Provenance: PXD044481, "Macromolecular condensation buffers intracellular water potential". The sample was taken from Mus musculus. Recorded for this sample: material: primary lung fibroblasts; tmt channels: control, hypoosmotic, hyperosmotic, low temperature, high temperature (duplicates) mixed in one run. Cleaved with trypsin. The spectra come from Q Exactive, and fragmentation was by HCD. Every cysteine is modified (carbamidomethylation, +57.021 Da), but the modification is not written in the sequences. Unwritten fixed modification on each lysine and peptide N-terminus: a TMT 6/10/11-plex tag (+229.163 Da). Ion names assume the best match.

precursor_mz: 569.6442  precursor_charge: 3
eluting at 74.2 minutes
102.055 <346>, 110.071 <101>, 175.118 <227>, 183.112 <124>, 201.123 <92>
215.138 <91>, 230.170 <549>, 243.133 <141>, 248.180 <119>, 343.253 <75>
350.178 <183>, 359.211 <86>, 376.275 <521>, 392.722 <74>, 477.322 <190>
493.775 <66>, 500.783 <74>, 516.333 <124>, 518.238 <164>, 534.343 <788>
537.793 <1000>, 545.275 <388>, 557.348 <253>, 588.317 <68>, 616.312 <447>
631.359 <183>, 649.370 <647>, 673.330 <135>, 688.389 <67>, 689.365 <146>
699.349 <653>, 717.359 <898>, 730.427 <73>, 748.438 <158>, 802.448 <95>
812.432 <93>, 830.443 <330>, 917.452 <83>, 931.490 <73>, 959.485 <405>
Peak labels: y1+ +K at 376.275 | y2+ +T at 477.322 | y3+ +G at 534.343 | y4+ +D at 649.370 | y5+ +V at 748.438 | b1+ +E at 359.211 | b3+ +GE at 545.275 | b4+ +A at 616.312 | b5+ +T at 717.359 | b6+ +L at 830.443 | b7+ +E at 959.485 | y3-H2O+ at 516.333 | y4-H2O+ at 631.359 | y5-H2O+ at 730.427 | y8-NH3++ at 537.793 | b5-H2O+ at 699.349 | b6-H2O+ at 812.432 | a4+ at 588.317 | a5+ at 689.365 | a6+ at 802.448 | a7+ at 931.490 | internal TL at 215.138 | internal LE at 243.133 | E immonium at 102.055 | cleaved tag at 230.170
Best candidate: EGEATLEVDGTK, firm, 99%
Modified residues: only the fixed ones
Mass error: -1.9 ppm
Intensity explained: 82%
Backbone bonds with an ion: 10 of 11
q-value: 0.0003
Source protein: Growth arrest-specific protein 6 (Gas6, Q61592)
Position in protein: 579-590
Protein's organism: Mus musculus
Observed mass: 1705.911 Da